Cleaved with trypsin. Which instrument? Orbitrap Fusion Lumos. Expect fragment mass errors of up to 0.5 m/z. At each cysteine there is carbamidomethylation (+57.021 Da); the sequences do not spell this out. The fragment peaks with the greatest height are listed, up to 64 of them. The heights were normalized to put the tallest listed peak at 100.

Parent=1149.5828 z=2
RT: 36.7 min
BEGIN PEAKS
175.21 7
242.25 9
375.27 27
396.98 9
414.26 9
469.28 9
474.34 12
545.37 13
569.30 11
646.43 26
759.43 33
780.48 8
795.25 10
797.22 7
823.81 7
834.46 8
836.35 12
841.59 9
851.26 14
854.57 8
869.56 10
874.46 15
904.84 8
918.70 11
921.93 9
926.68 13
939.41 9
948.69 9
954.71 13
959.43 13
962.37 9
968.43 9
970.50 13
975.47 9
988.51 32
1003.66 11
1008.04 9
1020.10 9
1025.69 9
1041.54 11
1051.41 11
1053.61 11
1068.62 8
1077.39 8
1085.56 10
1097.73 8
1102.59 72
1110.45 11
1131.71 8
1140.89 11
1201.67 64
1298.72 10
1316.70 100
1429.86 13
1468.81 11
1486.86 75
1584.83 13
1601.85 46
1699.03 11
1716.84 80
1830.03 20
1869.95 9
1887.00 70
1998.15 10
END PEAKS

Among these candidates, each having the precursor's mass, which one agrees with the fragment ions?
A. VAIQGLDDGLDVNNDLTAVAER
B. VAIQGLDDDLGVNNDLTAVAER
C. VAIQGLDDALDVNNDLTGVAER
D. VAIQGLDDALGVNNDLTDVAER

Option A.

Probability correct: 0.99
Explained peaks: 175.21 = y1, 375.27 = y3, 469.28 = b5, 474.34 = y4, 545.37 = y5, 646.43 = y6, 759.43 = y7, 841.59 = a9, 869.56 = b9, 874.46 = y8, 970.50 = y9-H2O, 988.51 = y9, 1008.04 = y19++, 1085.56 = y10-NH3, 1097.73 = b11, 1102.59 = y10, 1140.89 = prec-H2O++, 1201.67 = y11, 1298.72 = y12-H2O, 1316.70 = y12, 1429.86 = y13, 1468.81 = y14-H2O, 1486.86 = y14, 1584.83 = y15-NH3, 1601.85 = y15, 1716.84 = y16, 1830.03 = y17, 1869.95 = y18-NH3, 1887.00 = y18